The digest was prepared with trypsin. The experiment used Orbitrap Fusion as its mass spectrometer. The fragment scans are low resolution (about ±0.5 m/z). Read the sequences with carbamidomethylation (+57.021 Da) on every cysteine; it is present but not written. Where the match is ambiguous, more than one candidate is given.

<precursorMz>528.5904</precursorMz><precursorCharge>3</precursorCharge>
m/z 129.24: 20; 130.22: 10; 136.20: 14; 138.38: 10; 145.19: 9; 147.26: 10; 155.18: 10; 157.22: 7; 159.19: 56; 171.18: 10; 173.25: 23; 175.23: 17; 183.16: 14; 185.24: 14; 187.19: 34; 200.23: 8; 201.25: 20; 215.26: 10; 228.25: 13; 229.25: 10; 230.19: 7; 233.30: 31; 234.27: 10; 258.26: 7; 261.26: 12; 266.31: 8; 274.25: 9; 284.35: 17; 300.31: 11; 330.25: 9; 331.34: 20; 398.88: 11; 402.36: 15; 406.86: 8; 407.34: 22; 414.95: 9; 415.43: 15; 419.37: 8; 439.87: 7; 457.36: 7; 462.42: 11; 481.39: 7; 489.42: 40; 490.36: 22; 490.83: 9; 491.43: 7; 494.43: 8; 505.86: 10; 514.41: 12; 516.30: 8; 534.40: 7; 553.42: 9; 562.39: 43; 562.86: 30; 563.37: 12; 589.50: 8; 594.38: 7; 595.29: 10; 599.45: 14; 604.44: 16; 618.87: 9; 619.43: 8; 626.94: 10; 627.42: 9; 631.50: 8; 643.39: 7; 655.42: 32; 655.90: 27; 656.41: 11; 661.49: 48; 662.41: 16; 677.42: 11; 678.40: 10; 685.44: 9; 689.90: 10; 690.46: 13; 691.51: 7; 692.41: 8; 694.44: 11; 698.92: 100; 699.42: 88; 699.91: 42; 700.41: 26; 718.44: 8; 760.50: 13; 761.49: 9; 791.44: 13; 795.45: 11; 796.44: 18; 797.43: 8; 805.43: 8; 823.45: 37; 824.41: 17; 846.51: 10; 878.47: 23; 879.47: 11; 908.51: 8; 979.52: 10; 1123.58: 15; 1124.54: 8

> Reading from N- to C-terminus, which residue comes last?
K, that is, lysine.

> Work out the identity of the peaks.
mz,ion
129.24,y1-H2O
136.20,Imm-Y
147.26,y1
173.25,a2
183.16,b2-H2O
201.25,b2
266.31,y2-H2O
284.35,y2
330.25,b3-H2O
415.43,y3
439.87,y7 2+
481.39,y8-H2O 2+
514.41,y4
562.39,y10 2+
618.87,y11 2+
677.42,y5
692.41,y12 2+
791.44,y6
878.47,y7
879.47,y7 isotope
979.52,y8
1123.58,y10
1124.54,y10 isotope

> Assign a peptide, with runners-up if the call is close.
EAFLGSTSNYVMHK
Probability correct: 99%

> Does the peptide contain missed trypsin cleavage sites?
Zero missed sites.